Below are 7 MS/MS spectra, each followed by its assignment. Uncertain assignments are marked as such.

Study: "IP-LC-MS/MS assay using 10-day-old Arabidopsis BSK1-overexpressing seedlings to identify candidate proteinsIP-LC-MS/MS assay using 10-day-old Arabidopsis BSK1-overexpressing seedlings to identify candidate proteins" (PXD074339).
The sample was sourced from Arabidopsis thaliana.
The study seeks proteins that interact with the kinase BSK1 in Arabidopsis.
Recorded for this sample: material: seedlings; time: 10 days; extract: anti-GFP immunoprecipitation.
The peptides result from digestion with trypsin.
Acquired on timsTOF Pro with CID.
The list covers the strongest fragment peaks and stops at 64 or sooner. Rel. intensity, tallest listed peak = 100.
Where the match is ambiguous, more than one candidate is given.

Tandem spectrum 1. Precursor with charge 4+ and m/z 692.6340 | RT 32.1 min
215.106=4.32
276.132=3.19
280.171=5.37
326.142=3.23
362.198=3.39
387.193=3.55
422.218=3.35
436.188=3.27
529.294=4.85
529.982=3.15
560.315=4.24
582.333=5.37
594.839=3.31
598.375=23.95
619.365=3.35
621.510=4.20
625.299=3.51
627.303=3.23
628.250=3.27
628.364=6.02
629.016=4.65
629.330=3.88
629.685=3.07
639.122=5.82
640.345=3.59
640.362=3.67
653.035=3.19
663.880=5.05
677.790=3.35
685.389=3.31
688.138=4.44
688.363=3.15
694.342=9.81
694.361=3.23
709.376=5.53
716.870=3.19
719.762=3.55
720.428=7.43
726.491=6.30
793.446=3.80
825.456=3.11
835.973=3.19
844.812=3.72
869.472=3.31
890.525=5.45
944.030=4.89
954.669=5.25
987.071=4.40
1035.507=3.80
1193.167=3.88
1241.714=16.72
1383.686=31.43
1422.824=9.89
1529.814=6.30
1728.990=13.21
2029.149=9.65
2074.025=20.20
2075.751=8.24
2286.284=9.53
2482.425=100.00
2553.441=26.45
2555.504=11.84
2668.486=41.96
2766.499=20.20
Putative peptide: VDAPVEKPAKFYPAEDVKK[Carbamidomethyl]PLVNR
Reliability: 0.15
Not ruled out: VDAPVEKPAKFYPAEDVK[Carbamidomethyl]KPLVNR (prob. 0.15); VDAPVEKPAKFYPAE[Carbamidomethyl]DVKKPLVNR (prob. 0.05)
Positional isomers that this scan does not fully resolve.
Peak assignments for the first candidate: 598.375 y5+; 1422.824 y12+; 793.446 y13++; 529.294 y13+++; 2029.149 y17+; 719.762 y18+++; 2286.284 y19+; 1193.167 y20++; 2482.425 y21+; 1241.714 y21++; 2553.441 y22+; 639.122 y22++++; 2668.486 y23+; 215.106 b2+; 619.365 y10-NH3++; 688.138 prec-H2O++++

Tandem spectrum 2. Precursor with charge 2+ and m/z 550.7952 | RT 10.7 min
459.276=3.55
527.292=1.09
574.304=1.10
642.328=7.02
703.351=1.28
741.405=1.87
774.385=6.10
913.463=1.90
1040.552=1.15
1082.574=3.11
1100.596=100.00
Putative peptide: [Carbamidomethyl]-LRAEDVQGR
Reliability: 0.70
Peak assignments: 459.276 y4+; 574.304 y5+; 703.351 y6+; 774.385 y7+; 527.292 b4+; 642.328 b5+; 741.405 b6+; 913.463 y8-NH3+; 1100.596 prec+

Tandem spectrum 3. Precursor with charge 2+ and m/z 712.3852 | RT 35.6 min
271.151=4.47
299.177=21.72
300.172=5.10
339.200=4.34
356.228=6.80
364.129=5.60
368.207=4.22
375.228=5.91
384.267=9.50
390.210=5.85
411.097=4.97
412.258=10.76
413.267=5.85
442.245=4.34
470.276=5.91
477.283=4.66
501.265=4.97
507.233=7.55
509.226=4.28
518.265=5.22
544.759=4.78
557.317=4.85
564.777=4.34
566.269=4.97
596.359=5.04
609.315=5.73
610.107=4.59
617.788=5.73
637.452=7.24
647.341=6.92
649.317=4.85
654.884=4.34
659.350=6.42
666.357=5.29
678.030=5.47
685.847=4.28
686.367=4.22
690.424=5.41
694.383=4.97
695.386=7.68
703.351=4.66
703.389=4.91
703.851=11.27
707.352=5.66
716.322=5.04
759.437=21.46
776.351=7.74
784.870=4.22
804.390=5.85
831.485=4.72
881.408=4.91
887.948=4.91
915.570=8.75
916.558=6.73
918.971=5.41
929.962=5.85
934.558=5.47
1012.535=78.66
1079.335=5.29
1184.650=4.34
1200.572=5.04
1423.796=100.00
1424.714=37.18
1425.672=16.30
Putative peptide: unassigned

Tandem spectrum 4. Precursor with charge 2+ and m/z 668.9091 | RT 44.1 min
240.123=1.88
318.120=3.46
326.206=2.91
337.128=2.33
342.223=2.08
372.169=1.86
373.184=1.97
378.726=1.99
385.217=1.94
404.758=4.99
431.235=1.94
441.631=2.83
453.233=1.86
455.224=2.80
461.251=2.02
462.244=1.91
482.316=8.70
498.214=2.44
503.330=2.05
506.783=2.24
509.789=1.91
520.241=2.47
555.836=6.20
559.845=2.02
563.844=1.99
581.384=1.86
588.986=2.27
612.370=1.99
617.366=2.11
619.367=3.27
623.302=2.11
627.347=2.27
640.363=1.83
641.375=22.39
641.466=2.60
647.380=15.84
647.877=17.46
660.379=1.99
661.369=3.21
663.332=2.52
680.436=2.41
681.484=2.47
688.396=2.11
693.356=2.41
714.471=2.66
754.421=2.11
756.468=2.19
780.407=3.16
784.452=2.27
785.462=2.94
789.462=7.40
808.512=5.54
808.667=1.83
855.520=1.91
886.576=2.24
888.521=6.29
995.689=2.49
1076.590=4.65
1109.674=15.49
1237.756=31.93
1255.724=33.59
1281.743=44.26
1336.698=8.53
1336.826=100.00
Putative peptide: VKGPFQVVRPPL
Reliability: 0.65
Peak assignments: 326.206 y3+; 482.316 y4+; 581.384 y5+; 680.436 y6+; 808.512 y7+; 404.758 y7++; 1109.674 y10+; 1237.756 y11+; 619.367 y11++; 378.726 b7++; 855.520 b8+; 640.363 b6-NH3+; 1336.826 prec+

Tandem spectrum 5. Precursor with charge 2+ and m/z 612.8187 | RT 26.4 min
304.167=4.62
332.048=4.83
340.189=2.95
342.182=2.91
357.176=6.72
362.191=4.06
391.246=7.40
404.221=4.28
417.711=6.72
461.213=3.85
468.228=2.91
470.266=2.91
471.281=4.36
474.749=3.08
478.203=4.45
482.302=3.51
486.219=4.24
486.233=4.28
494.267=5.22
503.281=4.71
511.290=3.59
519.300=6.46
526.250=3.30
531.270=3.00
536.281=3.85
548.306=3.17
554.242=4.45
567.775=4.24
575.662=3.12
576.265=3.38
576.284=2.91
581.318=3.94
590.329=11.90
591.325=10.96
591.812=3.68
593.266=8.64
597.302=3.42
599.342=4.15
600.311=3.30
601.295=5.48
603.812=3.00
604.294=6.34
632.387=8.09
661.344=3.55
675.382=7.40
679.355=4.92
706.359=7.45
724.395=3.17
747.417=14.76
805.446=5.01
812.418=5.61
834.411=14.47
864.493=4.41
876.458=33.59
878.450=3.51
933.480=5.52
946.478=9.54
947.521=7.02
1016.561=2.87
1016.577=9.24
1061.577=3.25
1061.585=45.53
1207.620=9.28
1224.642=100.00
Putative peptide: YK[Carbamidomethyl]EDIQLMK
Reliability: 0.65
Not ruled out: [Carbamidomethyl]-YKEDIQLMK (prob. 0.05)
Positional isomers that this scan does not fully resolve.
Peak assignments for the first candidate: 391.246 y3+; 519.300 y4+; 632.387 y5+; 747.417 y6+; 876.458 y7+; 1061.577 y8+; 593.266 b4+; 706.359 b5+; 834.411 b6+; 417.711 b6++; 461.213 b3-NH3+; 603.812 prec-H2O++; 1224.642 prec+; 470.266 int(DIQL)

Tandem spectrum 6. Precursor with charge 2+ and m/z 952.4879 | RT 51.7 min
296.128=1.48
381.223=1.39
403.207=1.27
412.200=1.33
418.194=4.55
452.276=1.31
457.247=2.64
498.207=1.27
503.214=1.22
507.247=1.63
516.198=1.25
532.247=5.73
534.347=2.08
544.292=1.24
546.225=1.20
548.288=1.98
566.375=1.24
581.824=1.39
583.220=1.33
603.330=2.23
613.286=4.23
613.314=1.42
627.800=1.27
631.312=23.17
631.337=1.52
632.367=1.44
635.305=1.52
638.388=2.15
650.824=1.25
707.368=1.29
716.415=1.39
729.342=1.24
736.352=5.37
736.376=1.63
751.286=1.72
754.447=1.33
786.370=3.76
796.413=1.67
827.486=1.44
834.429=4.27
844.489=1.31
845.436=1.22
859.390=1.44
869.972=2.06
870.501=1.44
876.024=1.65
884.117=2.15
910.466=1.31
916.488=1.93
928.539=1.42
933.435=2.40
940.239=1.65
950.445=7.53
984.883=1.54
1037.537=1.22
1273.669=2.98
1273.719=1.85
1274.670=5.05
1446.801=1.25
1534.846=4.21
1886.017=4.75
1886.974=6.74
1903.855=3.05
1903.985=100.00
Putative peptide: SSKDNVPLIDVTQHGFF
Reliability: 0.85
PTMs: none | Chemical formula: C86H130N22O27 | Protein match: Large ribosomal subunit protein uL15y (RPL27AB, Q9LR33) | Location: 90-106 | Species: Arabidopsis thaliana | Peptide ends: one end was not made by the enzyme
Peak assignments: 507.247 y4+; 635.305 y5+; 736.352 y6+; 950.445 y8+; 1273.669 y11+; 418.194 b4+; 532.247 b5+; 631.312 b6+; 796.413 b15++; 933.435 y8-NH3+; 1903.985 prec+; 457.247 int(KDNV)

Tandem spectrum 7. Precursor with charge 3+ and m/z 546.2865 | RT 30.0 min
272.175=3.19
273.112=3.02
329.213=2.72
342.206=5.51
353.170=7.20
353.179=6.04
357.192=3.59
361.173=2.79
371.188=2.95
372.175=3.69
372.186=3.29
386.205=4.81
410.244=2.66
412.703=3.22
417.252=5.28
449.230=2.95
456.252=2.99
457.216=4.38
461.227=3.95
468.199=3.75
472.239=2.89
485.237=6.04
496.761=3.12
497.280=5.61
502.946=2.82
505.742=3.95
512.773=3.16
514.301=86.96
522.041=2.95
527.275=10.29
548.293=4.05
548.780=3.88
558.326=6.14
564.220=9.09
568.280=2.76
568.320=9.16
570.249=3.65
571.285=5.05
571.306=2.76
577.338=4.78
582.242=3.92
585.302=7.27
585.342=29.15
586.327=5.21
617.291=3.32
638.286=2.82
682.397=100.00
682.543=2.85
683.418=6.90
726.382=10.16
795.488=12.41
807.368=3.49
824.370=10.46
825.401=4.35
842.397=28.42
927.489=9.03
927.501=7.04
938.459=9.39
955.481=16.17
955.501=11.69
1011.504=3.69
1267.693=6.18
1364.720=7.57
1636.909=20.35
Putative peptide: no reliable match